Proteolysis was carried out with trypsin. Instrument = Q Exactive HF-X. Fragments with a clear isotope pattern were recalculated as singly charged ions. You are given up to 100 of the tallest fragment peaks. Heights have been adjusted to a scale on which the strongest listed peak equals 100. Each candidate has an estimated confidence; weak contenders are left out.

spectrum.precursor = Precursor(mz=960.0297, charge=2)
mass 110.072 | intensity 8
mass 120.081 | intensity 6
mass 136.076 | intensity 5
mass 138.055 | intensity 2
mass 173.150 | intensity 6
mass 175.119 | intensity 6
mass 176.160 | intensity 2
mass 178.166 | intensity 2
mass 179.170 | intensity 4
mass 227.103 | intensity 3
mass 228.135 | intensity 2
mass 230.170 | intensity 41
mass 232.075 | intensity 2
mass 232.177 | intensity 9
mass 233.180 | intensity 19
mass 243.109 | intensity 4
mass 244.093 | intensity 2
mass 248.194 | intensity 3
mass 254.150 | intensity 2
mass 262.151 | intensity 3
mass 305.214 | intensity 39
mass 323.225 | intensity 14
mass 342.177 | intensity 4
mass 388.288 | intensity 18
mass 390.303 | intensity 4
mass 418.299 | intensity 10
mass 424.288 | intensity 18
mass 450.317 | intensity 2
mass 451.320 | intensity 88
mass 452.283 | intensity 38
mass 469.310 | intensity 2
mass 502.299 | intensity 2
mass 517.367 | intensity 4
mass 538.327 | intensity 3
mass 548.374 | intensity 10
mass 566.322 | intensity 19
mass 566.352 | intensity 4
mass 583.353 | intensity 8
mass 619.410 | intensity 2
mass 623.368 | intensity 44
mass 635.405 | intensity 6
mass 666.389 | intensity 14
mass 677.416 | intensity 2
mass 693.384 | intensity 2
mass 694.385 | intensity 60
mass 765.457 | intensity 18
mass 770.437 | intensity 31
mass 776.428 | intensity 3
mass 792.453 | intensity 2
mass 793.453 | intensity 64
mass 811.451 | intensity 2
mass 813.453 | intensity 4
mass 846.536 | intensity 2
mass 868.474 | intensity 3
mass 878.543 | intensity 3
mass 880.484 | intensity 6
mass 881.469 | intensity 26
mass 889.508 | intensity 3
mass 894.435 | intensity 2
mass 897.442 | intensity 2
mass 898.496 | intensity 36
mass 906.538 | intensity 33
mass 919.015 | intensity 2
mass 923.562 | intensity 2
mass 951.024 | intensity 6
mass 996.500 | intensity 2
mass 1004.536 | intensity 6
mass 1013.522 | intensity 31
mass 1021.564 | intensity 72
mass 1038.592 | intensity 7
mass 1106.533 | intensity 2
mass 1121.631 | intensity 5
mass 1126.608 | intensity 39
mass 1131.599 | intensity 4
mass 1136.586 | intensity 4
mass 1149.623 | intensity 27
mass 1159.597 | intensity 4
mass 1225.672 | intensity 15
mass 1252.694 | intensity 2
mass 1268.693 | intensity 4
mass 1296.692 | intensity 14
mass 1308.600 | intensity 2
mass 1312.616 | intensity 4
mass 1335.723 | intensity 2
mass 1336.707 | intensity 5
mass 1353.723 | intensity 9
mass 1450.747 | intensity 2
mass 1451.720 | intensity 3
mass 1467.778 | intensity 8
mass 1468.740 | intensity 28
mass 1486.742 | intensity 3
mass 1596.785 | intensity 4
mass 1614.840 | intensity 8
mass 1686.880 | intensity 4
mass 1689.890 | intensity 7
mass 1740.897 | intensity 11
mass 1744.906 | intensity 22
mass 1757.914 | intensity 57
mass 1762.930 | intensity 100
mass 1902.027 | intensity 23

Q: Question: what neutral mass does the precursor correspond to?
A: That works out to 1918.045 Da: (m/z − 1.00728) × 2.

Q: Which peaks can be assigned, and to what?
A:
- y1, 451.32
- y2, 566.35
- y3, 623.37
- y4, 770.44
- y5, 898.50
- y6, 1013.52
- y7, 1126.61
- y8, 1225.67
- y10, 1467.78
- b1, 452.28
- b2, 566.32
- b3, 694.39
- b4, 793.45
- b5, 906.54
- b6, 1021.56
- b7, 1149.62
- b8, 1296.69
- b9, 1353.72
- b10, 1468.74
- y5-H2O, 880.48
- y5-NH3, 881.47
- y6-NH3, 996.50
- b4-NH3, 776.43
- b5-NH3, 889.51
- b6-NH3, 1004.54
- b10-NH3, 1451.72
- a1, 424.29
- a2, 538.33
- a3, 666.39
- a4, 765.46
- a5, 878.54
- a7, 1121.63
- a8, 1268.69
- precursor-H2O^2, 951.02
- int. QV, 228.14
- int. NQ, 243.11
- int. DQ, 244.09
- int. NQV, 342.18
- immonium F, 120.08
- intact tag, 305.21

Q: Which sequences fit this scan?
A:
- [TMTpro]-FNQVLDQFGDK[TMTpro] - 99%

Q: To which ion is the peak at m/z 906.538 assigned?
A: The signal at m/z 906.538 corresponds to b5, namely the first 5 residues (FNQVL), charge 1+.

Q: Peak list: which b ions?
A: b1, b2, b3, b4, b5, b6, b7, b8, b9 and b10.